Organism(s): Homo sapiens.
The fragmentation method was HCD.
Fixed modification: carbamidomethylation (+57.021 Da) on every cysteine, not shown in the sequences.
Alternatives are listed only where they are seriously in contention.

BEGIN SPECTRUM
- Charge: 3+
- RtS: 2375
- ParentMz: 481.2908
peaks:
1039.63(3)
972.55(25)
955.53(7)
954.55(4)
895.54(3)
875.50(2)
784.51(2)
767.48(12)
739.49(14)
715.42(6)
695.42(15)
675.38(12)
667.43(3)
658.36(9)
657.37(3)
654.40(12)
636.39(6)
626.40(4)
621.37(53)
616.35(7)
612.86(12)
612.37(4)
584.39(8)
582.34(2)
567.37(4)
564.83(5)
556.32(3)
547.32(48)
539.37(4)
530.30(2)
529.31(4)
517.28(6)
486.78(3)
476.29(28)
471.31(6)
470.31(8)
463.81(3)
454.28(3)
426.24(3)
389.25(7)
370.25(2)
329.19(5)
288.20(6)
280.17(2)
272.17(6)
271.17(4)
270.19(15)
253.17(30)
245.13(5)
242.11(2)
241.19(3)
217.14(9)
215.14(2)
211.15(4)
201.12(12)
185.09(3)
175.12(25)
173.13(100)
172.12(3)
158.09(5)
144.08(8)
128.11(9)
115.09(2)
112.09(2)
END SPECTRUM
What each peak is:
ion	m/z
y1 +R	175.12
y2 +L	288.20
y3 +T	389.25
y4 +S	476.29
y5 +A	547.32
y6 +Q	675.38
y8 +SL	875.50
y9 +P	972.55
y9^2+	486.78
y10^2+ +R	564.83
y11^2+ +L	621.37
b2 +SI	201.12
b4 +LR	470.31
b5 +P	567.37
b6 +S	654.40
b7 +L	767.48
b8 +Q	895.54
y1-NH3	158.09
y2-H2O	270.19
y5-H2O	529.31
y5-NH3	530.30
y6-H2O	657.37
y6-NH3	658.36
y6-H2O^2+	329.19
y9-H2O	954.55
y9-NH3	955.53
y10-NH3^2+	556.32
y11-H2O^2+	612.37
y11-NH3^2+	612.86
b6-H2O	636.39
a2	173.13
a5	539.37
a6	626.40
a7	739.49
internal PS	185.09
internal TL	215.14
internal PSLQ	426.24
internal LRPS	454.28
R-NH3 immonium	112.09
Call: SILRPSLQASTLR
How sure: high, 99%
Modifications: none
Calculated monoisotopic mass: 1440.8413 Da
Precursor error: +6.4 ppm
Intensity explained: 76%
Bonds covered: 11 of 12
Protein match: Glutathione hydrolase 5 proenzyme (GGT5, P36269)
Position in protein: 187-199
Taxon: Homo sapiens